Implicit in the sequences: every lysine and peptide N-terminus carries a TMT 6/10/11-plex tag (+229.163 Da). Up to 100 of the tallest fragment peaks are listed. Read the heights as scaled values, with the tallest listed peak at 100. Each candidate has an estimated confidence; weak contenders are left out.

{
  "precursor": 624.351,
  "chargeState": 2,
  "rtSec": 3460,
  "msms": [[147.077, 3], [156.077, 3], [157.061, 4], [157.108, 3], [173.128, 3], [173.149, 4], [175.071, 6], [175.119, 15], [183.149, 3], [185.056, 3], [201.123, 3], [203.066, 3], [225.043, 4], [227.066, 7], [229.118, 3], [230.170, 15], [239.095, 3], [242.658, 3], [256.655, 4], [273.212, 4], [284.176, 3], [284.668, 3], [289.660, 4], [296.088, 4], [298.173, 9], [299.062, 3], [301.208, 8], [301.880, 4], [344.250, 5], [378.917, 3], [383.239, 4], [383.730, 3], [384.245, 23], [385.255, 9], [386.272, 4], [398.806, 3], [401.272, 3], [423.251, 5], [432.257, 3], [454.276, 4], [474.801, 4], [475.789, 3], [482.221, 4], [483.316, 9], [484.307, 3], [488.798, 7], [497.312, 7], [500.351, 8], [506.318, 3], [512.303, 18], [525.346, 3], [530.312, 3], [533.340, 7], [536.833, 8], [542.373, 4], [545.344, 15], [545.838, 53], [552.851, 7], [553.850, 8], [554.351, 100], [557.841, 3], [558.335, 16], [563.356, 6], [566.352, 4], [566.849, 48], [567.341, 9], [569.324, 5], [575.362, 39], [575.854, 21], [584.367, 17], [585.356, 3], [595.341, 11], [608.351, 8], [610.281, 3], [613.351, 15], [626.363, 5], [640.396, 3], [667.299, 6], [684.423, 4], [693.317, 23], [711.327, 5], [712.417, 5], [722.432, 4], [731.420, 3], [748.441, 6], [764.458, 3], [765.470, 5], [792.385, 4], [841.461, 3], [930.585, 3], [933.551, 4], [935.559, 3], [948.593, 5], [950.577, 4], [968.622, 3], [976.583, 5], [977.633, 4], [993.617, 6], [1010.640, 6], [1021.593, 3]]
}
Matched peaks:
m/z 554.351: b3
m/z 175.119: y1
m/z 230.170: intact tag
m/z 483.316: b2
m/z 748.441: b5-NH3
m/z 765.470: b5
m/z 383.239: b5(2+)
m/z 386.272: b1
m/z 157.108: y1-H2O
Top candidate: RPANPHGNR 80%; else other 20%
Measured neutral mass: 1246.687 Da

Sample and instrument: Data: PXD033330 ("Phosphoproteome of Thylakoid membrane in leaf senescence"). The biological source of the sample is Arabidopsis thaliana. Sample conditions: material: leaf thylakoid membrane; extract: phosphopeptides (Fe3+-NTA IMAC enrichment); fraction: 03. The protease used was trypsin. Measurements were performed with Q Exactive as the instrument.